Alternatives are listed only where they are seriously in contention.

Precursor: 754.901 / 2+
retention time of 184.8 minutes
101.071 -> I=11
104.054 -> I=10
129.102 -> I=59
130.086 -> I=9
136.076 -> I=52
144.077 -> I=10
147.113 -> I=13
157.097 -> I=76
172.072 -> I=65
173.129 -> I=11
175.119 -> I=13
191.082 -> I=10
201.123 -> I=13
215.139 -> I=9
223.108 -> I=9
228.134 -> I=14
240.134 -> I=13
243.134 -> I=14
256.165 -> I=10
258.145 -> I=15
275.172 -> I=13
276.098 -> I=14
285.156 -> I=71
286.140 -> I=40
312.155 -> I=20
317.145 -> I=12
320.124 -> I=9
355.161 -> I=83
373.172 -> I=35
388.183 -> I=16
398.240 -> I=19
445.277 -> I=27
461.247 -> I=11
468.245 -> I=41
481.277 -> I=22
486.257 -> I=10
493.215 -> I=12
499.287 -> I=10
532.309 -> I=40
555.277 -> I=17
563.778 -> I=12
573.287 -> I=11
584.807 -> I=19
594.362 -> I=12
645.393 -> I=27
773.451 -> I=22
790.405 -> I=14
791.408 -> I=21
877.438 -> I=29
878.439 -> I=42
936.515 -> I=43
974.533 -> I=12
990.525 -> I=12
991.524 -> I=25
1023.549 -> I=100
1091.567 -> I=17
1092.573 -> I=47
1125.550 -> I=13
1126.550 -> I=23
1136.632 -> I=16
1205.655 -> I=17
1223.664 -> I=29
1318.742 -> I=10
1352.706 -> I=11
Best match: [Carbamyl]-LESLSYQLSGLQK [99%]
Mods: carbamylation on the N-terminus | Chemical formula: C66H109N17O23 | Calculated monoisotopic mass: 1507.7882 Da | Share of listed intensity explained: 55% | Bond coverage: 11 of 12 | Protein: Lamin-B2 (LMNB2, Q03252) | Location: 314-326 | Species: Homo sapiens
Fragment matches:
| m/z | ion |
|---|---|
| 101.07 | Q immonium |
| 129.10 | a(1) |
| 130.09 | y(1)-NH3 |
| 136.08 | Y immonium |
| 147.11 | y(1) |
| 157.10 | b(1) |
| 173.13 | int(SL-CO) |
| 201.12 | int(SL) |
| 258.15 | a(2) |
| 275.17 | y(2) |
| 286.14 | b(2) |
| 355.16 | b(3)-H2O |
| 373.17 | b(3) |
| 445.28 | y(4) |
| 468.25 | b(4)-H2O |
| 486.26 | b(4) |
| 532.31 | y(5) |
| 555.28 | b(5)-H2O |
| 573.29 | b(5) |
| 645.39 | y(6) |
| 773.45 | y(7) |
| 936.52 | y(8) |
| 1023.55 | y(9) |
| 1136.63 | y(10) |
| 1205.66 | y(11)-H2O |
| 1223.66 | y(11) |
| 1352.71 | y(12) |

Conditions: This sample is of Homo sapiens origin. Conditions of this sample: material: cells; strain: 143B.TK- and its rho0 derivative (mixed); method: SILAC labelling, Q Exactive; silac mix: rho0 cells versus parental 143B.TK- cells. The protein sample was treated with trypsin for digestion. Spectra were acquired by HCD fragmentation.